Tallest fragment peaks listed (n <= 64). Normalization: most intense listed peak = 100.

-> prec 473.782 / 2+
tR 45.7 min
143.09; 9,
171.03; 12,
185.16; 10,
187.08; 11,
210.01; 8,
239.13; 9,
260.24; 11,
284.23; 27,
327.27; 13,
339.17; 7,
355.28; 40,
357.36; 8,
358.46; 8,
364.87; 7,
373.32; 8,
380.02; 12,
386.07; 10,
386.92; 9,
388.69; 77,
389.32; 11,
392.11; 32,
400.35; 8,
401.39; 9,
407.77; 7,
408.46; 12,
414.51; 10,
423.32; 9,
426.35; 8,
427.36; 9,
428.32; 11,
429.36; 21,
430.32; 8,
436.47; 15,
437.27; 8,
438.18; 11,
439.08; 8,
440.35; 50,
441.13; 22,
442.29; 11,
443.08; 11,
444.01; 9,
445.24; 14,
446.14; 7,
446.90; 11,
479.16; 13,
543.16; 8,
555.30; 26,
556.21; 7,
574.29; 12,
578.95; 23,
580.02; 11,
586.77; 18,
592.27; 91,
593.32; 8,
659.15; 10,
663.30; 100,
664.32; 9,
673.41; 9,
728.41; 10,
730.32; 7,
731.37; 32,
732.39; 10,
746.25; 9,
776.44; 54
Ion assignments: 143.09 [a2] | 171.03 [b2] | 284.23 [b3] | 327.27 [a4] | 355.28 [b4] | 388.69 [y8²⁺] | 392.11 [y4] | 445.24 [y9²⁺] | 479.16 [y5] | 555.30 [b6] | 556.21 [b6 iso1] | 574.29 [y6-H2O] | 592.27 [y6] | 593.32 [y6 iso1] | 663.30 [y7] | 664.32 [y7 iso1] | 776.44 [y8]
Match: GIIALSGTSK
Confidence: 99%
Monoisotopic mass: 945.5495 Da | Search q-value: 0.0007 | Taxon: Drosophila melanogaster | Observed mass: 945.549 Da

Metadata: Source organism: Drosophila melanogaster. Experimental condition: material: whole larvae; genotype: act-Gal4, Gal80ts > UAS-Ihog-RFP; treatment: RFP-Trap pull-down of Ihog-RFP; time: 18 h transgene expression; extract: RFP-Trap immunoprecipitate. The proteins had been digested by trypsin. Setup: LTQ Orbitrap Velos, CID. The fragment scans are low resolution (about ±0.5 m/z).